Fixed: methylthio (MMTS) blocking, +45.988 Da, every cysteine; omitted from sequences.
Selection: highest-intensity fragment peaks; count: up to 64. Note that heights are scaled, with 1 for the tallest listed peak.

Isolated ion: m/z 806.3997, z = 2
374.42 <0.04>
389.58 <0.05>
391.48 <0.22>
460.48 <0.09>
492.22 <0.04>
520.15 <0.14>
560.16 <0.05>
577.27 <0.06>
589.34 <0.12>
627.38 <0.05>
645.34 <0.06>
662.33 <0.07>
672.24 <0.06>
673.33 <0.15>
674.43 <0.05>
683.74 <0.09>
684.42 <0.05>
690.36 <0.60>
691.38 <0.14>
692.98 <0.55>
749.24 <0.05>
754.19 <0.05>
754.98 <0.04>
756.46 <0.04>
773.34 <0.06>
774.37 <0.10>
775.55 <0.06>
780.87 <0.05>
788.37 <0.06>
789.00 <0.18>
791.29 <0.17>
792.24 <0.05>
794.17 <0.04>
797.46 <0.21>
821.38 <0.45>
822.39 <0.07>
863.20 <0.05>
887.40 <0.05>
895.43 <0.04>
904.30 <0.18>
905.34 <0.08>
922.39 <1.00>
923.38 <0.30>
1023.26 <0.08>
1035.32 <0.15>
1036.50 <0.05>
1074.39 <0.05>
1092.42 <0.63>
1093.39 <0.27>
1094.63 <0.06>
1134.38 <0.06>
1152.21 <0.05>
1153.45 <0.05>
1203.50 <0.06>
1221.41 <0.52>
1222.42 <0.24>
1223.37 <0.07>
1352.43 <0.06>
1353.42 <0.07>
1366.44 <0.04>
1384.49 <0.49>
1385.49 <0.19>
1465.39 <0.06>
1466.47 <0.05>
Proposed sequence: NLYEGLTMTEAELK
Est. probability: 0.99
Next best: n/a
Modified residues: none; Calculated mass: 1610.7862 Da; Precursor error: -0.8 ppm; Cleavages seen: 9 of 13; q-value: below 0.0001; Protein match: GrpE protein homolog (BEMITA_LOCUS3021, A0A9P0A0D4); Location: 156-169; Order not shown by the fragments: N1-L2, M8-T9, A11-E12, L13-K14
Peak assignments:
y4: 460.48
y5: 589.34
y7: 821.38
y8: 922.39
y9: 1035.32
y10: 1092.42
y11: 1221.41
y12: 1384.49
y12^2: 692.98
b4: 520.15
b5: 577.27
b7: 791.29
b9: 1023.26
b12: 1352.43
y10-18: 1074.39
y11-18: 1203.50
y12-18^2: 683.74
b5-17: 560.16
b7-18: 773.34
b7-17: 774.37
b10-18: 1134.38
a4: 492.22
a6: 662.33
b6-17 or y6-17: 673.33
y6 or b6: 690.36
b8-18 or y8-18: 904.30
precursor-18^2: 797.46
b7-17 13C: 775.55
b7 13C: 792.24
y7 13C: 822.39
y8 13C: 923.38
y9 13C: 1036.50
y10 13C: 1093.39
y11 13C: 1222.42
y12 13C: 1385.49

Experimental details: The sample material stems from Bemisia tabaci. Digestion of the proteins employed trypsin. The instrument was LTQ Orbitrap Velos. The fragment scans are low resolution (about ±0.5 m/z).